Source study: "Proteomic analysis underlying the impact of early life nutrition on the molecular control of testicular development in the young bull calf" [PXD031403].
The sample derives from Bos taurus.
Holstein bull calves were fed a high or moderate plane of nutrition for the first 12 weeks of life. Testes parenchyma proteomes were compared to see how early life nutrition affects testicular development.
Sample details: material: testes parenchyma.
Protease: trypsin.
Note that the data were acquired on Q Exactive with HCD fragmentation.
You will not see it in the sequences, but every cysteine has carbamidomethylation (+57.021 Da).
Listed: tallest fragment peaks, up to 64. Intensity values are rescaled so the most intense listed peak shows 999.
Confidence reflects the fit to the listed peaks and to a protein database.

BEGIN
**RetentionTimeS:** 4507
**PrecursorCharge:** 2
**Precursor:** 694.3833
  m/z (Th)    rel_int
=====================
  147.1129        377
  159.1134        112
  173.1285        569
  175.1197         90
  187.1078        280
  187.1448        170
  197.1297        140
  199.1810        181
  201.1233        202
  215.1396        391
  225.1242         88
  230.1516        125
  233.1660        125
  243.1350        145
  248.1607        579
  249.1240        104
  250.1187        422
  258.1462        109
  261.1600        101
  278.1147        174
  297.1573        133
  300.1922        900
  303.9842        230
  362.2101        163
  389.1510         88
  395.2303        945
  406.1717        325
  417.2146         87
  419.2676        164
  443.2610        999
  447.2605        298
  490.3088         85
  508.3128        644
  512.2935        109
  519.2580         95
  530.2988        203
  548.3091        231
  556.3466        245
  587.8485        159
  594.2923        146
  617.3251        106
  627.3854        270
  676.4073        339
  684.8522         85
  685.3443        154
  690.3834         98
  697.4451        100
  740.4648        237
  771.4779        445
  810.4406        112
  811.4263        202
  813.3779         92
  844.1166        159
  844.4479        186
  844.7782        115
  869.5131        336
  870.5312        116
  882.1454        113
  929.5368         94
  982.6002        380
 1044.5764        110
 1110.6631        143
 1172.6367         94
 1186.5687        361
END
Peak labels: y1 +K 147.1129, y4 +PAQ 443.2610, y5 +L 556.3466, y6 +A 627.3854, y7 +L 740.4648, y8 +E 869.5131, y9 +L 982.6002, y10 +Q 1110.6631, b2 +NY 278.1147, b3 +Q 406.1717, b4 +L 519.2580, y2-NH3 258.1462, b3-NH3 389.1510, a2 250.1187, internal PAQ 297.1573
First choice: NYQLELALPAQK
ID confidence: 99%
Also possible: nothing close
Mods: none | Molecular formula: C63H102N16O19 | Monoisotopic mass: 1386.7507 Da | Intensity explained: 29% | Backbone bonds with an ion: 8 of 11 | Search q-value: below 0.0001